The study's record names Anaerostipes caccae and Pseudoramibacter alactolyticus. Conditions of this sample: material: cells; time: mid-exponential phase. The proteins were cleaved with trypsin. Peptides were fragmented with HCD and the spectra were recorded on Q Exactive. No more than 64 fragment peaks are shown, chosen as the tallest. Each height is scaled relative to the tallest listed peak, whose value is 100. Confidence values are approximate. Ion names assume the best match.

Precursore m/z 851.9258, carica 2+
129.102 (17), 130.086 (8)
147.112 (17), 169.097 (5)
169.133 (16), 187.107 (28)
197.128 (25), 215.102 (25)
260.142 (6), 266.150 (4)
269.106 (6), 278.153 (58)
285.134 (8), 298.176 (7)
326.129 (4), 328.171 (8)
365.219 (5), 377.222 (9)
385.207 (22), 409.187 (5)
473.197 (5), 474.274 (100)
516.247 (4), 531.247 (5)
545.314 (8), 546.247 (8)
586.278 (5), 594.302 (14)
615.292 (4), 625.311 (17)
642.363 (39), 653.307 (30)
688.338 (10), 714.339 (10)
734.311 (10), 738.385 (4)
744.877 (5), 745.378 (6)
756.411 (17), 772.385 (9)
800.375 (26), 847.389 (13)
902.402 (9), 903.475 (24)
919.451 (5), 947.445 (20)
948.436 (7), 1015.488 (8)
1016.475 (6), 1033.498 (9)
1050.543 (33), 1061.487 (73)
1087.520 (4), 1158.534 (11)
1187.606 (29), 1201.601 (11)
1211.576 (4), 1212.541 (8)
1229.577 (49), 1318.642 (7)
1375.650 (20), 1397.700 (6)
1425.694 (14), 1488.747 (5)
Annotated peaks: {"147.11": "y1", "278.15": "y2", "377.22": "y3", "474.27": "y4", "545.31": "y5", "642.36": "y6", "756.41": "y7", "903.48": "y8", "1050.54": "y9", "1187.61": "y10", "594.30": "y10^2", "1318.64": "y11", "688.34": "y12^2", "1488.75": "y13", "744.88": "y13^2", "215.10": "b2", "385.21": "b4", "516.25": "b5", "653.31": "b6", "800.38": "b7", "947.45": "b8", "1061.49": "b9", "531.25": "b9^2", "1158.53": "b10", "1229.58": "b11", "615.29": "b11^2", "1425.69": "b13", "129.10": "y1-18", "130.09": "y1-17", "260.14": "y2-18", "1211.58": "b11-18", "1212.54": "b11-17", "187.11": "a2", "625.31": "a6", "772.39": "a7", "919.45": "a8", "1033.50": "a9", "1397.70": "a13", "169.10": "int PA", "169.13": "int PV-28", "197.13": "int PV", "266.15": "int PAP", "269.11": "int MH", "285.13": "int HF", "326.13": "int GMH", "328.17": "int PVM", "365.22": "int PAPV", "409.19": "int FFN", "473.20": "int GMHF", "546.25": "int HFFN", "745.38": "y13^2+i"}
Top hit: DVIGMHFFNPAPVMK 99%
Elemental formula: C79H119N19O19S2; Theoretical neutral mass: 1701.8371 Da; Matched intensity: 89%; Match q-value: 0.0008; Protein's organism: Pseudoramibacter alactolyticus; Precursor neutral mass: 1701.837 Da; Stretches of unproven order: D1-V2